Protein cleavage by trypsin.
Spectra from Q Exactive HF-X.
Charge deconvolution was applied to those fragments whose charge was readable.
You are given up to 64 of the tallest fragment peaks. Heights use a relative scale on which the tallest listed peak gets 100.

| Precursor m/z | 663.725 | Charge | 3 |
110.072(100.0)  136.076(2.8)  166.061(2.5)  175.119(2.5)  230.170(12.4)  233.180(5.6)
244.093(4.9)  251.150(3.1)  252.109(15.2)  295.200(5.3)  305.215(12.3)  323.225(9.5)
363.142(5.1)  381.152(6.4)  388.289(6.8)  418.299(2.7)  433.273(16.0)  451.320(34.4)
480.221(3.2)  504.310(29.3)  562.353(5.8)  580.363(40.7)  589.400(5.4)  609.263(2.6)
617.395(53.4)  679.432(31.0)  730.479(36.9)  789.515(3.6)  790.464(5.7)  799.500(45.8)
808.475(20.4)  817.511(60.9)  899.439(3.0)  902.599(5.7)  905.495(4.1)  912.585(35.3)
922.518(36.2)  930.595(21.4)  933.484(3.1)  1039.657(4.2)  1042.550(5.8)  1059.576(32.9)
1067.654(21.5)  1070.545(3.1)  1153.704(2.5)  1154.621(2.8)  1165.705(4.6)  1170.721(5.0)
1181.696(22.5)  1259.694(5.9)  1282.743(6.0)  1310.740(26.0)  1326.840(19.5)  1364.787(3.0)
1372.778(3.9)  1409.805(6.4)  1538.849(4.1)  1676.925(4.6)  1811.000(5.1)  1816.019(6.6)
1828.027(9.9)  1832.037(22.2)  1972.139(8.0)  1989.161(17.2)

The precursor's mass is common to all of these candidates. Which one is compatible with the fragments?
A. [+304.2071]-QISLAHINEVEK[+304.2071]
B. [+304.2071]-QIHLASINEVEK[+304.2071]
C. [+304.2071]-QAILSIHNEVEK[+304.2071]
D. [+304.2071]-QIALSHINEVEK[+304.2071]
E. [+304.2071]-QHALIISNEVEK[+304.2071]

Answer: C, [+304.2071]-QAILSIHNEVEK[+304.2071]. Number of matched b and y ions: 12 for A, 11 for B, 19 for C, 16 for D and 11 for E.

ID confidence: 0.99
Assigned peaks: 110.072: Imm-H | 817.511: b5 | 617.395: b3 | 799.500: b5-18 | 580.363: y2 | 730.479: b4 | 922.518: y5 | 912.585: b6-18 | 451.320: y1 | 1059.576: y6 | 679.432: y3 | 504.310: b2 | 1310.740: b9 | 1181.696: b8 | 1067.654: b7 | 930.595: b6 | 808.475: y4 | 1989.161: prec | 433.273: b1 | 252.109: int. HN | 305.215: tag ion | 381.152: int. HNE | 1409.805: b10 | 1282.743: a9 | 1259.694: y8 | 562.353: y2-18 | 1042.550: y6-17 | 790.464: y4-18 | 902.599: a6 | 589.400: a3 | 363.142: int. HNE-18 | 244.093: int. NE | 1039.657: a7 | 1538.849: b11 | 905.495: y5-17 | 1372.778: y9 | 789.515: a5 | 480.221: int. HNEV | 251.150: int. IH | 1153.704: a8